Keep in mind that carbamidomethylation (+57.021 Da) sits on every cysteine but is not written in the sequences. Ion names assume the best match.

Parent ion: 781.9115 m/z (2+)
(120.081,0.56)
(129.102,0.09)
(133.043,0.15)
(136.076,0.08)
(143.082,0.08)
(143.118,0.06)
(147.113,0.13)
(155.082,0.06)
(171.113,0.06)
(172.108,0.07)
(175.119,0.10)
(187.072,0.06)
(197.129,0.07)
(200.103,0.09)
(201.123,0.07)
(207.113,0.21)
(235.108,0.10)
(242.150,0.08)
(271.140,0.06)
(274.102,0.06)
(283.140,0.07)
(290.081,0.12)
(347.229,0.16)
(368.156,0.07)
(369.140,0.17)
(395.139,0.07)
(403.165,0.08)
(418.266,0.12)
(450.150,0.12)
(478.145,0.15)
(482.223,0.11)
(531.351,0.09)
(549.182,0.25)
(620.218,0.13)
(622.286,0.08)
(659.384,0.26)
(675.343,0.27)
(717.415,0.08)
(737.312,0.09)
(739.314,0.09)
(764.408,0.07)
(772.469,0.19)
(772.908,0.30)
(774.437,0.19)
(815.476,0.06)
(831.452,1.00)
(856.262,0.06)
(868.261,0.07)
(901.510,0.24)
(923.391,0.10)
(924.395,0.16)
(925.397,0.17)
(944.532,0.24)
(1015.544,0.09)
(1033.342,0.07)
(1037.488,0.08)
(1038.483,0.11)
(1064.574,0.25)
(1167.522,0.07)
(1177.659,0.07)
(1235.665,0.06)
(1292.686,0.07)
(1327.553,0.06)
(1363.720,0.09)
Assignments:
772.908,precursor-H2O++
659.384,y(6)+
1064.574,y(9)+
901.510,y(8)+
772.469,y(7)+
369.140,b(4)-NH3+
482.223,b(5)-NH3+
175.119,y(1)+
200.103,b(2)+
1363.720,y(12)+
136.076,imm(Y)
368.156,b(4)-H2O+
1292.686,y(11)+
172.108,a(2)+
1177.659,y(10)+
271.140,b(3)+
Proposed sequence: QAADLYELGSVQLR (firm, 99%)
Mods: none
Calculated monoisotopic mass: 1561.8100 Da
Intensity explained: 25%
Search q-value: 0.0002
Likely co-fragmented peptide: SFCELWDSGEMAK (2+), giving y(1)+ 147.113, b(2)+ 235.108, b(3)+ 395.139, y(6)+ 622.286, y(7)+ 737.312, y(8)+ 923.391

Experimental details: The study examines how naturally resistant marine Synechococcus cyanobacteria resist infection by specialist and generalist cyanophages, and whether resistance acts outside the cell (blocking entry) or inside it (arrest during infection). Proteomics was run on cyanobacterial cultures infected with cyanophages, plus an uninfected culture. Proteolytic enzyme: trypsin. Tandem mass spectra were obtained on Q Exactive by means of HCD fragmentation.